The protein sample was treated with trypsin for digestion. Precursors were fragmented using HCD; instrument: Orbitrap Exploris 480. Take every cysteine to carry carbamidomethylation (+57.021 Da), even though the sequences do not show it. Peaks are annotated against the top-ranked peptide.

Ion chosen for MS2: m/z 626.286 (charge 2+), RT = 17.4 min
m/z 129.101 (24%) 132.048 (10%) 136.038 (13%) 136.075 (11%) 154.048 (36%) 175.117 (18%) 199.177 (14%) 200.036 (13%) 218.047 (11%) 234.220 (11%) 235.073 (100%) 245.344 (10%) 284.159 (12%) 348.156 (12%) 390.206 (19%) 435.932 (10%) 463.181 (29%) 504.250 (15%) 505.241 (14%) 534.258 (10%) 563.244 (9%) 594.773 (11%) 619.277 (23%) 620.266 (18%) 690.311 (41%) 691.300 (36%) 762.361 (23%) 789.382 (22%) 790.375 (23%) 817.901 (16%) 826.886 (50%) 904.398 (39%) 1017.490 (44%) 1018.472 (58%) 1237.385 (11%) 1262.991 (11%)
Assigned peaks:
- y1, 175.117
- y4, 390.206
- y5, 504.250
- y6, 619.277
- y7, 690.311
- y8, 789.382
- y9, 904.398
- y10, 1017.490
- b2, 235.073
- b3, 348.156
- b4, 463.181
- b3-CH4SO, 284.159
Likeliest peptide: SM[Oxidation]LDVADNSGAR, very high
PTMs: oxidation on M2
Theoretical neutral mass: 1250.5561 Da
Share of listed intensity explained: 45%
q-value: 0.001
Measured neutral mass: 1250.557 Da
Cleavage: one end was not made by the enzyme
Order taken from the database: S1-M2, S9-A11